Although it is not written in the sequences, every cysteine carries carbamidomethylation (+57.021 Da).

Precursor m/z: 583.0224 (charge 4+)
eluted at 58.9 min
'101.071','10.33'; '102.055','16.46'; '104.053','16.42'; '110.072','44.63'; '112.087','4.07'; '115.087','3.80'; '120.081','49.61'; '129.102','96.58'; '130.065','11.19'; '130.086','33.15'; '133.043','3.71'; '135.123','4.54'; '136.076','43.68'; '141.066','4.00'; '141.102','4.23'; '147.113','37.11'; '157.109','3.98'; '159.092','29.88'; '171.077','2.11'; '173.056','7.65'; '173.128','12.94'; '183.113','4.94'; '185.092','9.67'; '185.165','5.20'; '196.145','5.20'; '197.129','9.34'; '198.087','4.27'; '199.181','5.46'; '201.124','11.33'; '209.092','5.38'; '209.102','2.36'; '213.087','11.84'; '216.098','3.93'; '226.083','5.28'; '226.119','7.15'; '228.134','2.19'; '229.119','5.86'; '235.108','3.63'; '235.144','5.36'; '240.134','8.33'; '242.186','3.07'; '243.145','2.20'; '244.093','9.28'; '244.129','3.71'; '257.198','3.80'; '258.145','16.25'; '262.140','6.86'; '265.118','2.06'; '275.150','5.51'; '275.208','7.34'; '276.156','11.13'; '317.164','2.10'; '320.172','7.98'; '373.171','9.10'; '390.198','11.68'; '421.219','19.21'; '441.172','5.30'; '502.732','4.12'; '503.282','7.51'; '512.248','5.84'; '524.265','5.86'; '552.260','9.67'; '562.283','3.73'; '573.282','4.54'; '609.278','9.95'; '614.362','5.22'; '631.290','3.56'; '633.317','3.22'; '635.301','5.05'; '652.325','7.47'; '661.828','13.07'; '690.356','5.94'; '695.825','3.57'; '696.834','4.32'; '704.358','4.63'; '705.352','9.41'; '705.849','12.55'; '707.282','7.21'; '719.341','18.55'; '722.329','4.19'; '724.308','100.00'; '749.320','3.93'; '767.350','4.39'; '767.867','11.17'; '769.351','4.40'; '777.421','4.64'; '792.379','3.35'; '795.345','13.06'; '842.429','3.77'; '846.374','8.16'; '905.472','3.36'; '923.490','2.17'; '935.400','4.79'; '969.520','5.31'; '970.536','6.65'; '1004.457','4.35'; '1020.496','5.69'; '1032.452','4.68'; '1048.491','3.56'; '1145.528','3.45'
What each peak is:
m/z 724.31: b6+
m/z 129.10: y1-H2O+
m/z 120.08: immonium F
m/z 136.08: immonium Y
m/z 147.11: y1+
m/z 130.09: y1-NH3+
m/z 159.09: immonium W
m/z 421.22: b3+
m/z 719.34: y11++
m/z 102.06: immonium E
m/z 104.05: immonium M
m/z 258.15: y2-H2O+
m/z 661.83: y10++
m/z 795.35: b7+
m/z 213.09: PD internal
m/z 390.20: y3+
m/z 767.87: y12++
m/z 276.16: y2+
m/z 101.07: immonium Q
m/z 609.28: b5+
m/z 185.09: PD-CO internal
m/z 552.26: b4+
m/z 244.09: NE internal
m/z 373.17: y3-NH3+
m/z 320.17: b2+
m/z 173.06: GD internal
m/z 503.28: y4+
m/z 707.28: b6-NH3+
m/z 524.27: a4+
m/z 512.25: y12+++
m/z 226.08: NE-H2O internal
m/z 767.35: a7+
m/z 198.09: SQ-H2O internal
m/z 112.09: immonium R-NH3
m/z 216.10: SQ internal
m/z 228.13: LN internal
m/z 265.12: YT internal
Candidate: RYTMGDAPDFDRSQWLNEK
Estimated probability: 99%
Mods: none
Calculated monoisotopic mass: 2328.0593 Da
Cleavages seen: 12 of 18
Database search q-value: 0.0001
Measured neutral mass: 2328.060 Da

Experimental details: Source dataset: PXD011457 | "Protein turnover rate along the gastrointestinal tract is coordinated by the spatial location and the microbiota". Sample source (organism): Mus musculus. Conditions of this sample: fraction: SAX fraction pH 3. The sample was digested using trypsin. The fragments were produced by HCD.